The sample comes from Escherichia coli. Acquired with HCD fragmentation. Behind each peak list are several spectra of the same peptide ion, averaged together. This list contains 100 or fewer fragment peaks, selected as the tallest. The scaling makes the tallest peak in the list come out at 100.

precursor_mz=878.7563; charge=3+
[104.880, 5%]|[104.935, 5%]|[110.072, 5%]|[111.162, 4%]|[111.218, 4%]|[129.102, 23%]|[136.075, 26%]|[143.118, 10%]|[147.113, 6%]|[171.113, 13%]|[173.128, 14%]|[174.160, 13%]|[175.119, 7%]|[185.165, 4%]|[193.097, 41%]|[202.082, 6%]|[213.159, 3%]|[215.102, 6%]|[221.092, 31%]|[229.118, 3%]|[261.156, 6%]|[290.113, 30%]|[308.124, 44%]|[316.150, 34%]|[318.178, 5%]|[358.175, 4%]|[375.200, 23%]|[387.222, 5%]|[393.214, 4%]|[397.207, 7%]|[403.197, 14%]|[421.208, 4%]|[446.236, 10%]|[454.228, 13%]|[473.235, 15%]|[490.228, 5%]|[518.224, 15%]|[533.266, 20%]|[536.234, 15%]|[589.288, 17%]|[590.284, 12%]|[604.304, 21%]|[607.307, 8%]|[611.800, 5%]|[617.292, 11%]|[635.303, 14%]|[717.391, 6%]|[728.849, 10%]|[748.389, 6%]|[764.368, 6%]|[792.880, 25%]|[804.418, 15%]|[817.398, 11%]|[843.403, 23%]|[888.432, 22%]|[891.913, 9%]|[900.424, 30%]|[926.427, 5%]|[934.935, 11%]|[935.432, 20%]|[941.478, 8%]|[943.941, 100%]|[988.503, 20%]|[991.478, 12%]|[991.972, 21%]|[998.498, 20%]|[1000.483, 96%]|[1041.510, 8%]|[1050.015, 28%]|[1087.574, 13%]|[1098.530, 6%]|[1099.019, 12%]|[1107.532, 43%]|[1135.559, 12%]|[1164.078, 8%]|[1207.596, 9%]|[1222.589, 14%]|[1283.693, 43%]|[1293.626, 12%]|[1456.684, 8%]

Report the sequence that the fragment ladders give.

Precursor m/z = 878.7563, charge = 3+, neutral mass = 2633.247 Da.

y series, read from the C-terminus, beginning at water plus a proton (19.018):
y1 147.113: +128.095 = K
y2 261.156: +114.043 = N
y3 318.178: +57.022 = G
y4 375.200: +57.022 = G
y5 446.236: +71.036 = A
y6 533.266: +87.030 = S
y7 604.304: +71.038 = A
y8 717.391: +113.087 = L/I
y9 804.418: +87.027 = S
y10 941.478: +137.060 = H
y11 998.498: +57.020 = G
y12 1135.559: +137.061 = H
y13 1222.589: +87.030 = S
y14 1293.626: +71.037 = A
y15 1456.684: +163.058 = Y
Beyond the last y ion, up to the whole peptide (MH+): 1177.57 = a gap, not read here

b ladder as read from the N-terminus, with a proton (1.007) as the base:
b2 221.092: +220.085 = a gap, perhaps G + Y
b3 308.124: +87.032 = S
b4 421.208: +113.084 = L/I
b5 536.234: +115.026 = D
b6 635.303: +99.069 = V
b7 748.389: +113.086 = L/I
b 1107.532: +359.143 = a gap, not read here

Joining the ladders at b 1107.532 and y 1456.684: 71.05 = A

Partial sequence: [220.085 Da]SLDVL[359.143 Da]AYASHGHSLASAGGNK. L stands for leucine or isoleucine, which have the same mass.

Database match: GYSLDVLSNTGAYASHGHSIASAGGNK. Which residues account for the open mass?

Gap 220.085 -> GY (220.085)
Gap 359.143 -> SNTG (359.144)
Peptide mass: 2633.247 Da (calculated).

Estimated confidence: very strong
Annotated peaks:
y20^2: 943.941
y21^2: 1000.483
b3: 308.124
b11: 1107.532
a2: 193.097
internal SLD: 316.150
b2: 221.092
y19^2: 900.424
b3-H2O: 290.113
y22^2: 1050.015
immonium Y: 136.075
y17^2: 792.880
y18^2: 843.403
y1-H2O: 129.102
y4: 375.200
y21-NH3^2: 991.972
y7: 604.304
y11: 998.498
y20-NH3^2: 935.432
y6: 533.266
b5-H2O: 518.224
b5: 536.234
y9: 804.418
b4-H2O: 403.197
y13: 1222.589
b6: 635.303
y14: 1293.626
y21-H2O^2: 991.478
y23-NH3^2: 1099.019
y12: 1135.559
b6-H2O: 617.292
y20-H2O^2: 934.935
y5: 446.236
y15^2: 728.849
y25^2: 1207.596
y19-NH3^2: 891.913
y24^2: 1164.078
y22-NH3^2: 1041.510
y10: 941.478
a6: 607.307
y15: 1456.684
y23-H2O^2: 1098.530
internal DV: 215.102
y8: 717.391
b7: 748.389
y1: 147.113
y16^2: 764.368
internal SN: 202.082
y2: 261.156
y3: 318.178
immonium H: 110.072
y13^2: 611.800
b4: 421.208
y4-NH3: 358.175
a4: 393.214
internal VL-CO: 185.165
internal LD: 229.118
internal VL: 213.159